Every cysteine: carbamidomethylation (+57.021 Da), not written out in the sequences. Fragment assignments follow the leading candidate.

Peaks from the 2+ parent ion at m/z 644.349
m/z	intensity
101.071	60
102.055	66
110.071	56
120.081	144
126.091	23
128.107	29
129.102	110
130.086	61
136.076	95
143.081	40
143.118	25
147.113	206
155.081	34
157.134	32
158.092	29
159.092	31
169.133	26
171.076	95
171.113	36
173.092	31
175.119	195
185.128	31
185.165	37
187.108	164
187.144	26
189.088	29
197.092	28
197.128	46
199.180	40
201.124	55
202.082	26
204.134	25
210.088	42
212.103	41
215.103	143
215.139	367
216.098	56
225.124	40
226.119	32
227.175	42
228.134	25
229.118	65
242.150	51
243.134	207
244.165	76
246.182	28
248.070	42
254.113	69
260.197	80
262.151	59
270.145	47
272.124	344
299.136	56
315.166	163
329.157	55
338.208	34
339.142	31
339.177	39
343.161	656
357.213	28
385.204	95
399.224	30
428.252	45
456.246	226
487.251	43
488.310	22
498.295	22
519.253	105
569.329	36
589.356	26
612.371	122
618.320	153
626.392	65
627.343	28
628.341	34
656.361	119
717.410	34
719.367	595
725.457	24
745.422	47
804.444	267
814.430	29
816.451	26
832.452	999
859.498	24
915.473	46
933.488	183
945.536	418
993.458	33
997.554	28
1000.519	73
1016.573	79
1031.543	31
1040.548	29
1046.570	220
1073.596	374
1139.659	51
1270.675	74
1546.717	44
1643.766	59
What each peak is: 175.119 is y1, 262.151 is y2, 519.253 is y4, 618.320 is y5, 719.367 is y6, 832.452 is y7, 945.536 is y8, 1016.573 is y9, 1073.596 is y10, 215.103 is b2, 272.124 is b3, 343.161 is b4, 456.246 is b5, 569.329 is b6, 158.092 is y1-NH3, 197.092 is b2-H2O, 254.113 is b3-H2O, 187.108 is a2, 315.166 is a4, 428.252 is a5, 157.134 is int AI-CO, 185.128 is int AI, 187.144 is int LT-CO, 197.128 is int LT-H2O, 199.180 is int IL-CO, 201.124 is int TV, 215.139 is int LT, 216.098 is int SGA, 227.175 is int IL, 228.134 is int VQ, 242.150 is int GAI, 101.071 is Q immonium, 102.055 is E immonium
First choice: [Delta:H(2)C(2)]-TSGAILTVQESR
Confidence in the match: leaning, 80%
Observed mass: 1286.683 Da

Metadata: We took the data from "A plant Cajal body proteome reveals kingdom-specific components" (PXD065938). The origin of the sample is Nicotiana benthamiana. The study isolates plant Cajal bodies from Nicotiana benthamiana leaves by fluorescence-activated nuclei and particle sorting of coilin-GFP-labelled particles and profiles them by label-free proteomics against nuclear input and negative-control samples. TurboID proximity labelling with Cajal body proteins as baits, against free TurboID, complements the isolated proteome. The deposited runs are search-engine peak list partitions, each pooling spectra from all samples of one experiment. Sample conditions: material: leaf nuclear fractions and isolated Cajal bodies; extract: fluorescence-activated sorted nuclei and particles, crosslink reversed; method: label-free, Orbitrap Exploris 480, top20 HCD; pooled peak list. For digestion, trypsin was used. These are deconvoluted peaks, so an ion of higher charge, the precursor included, can appear at its 1+ m/z.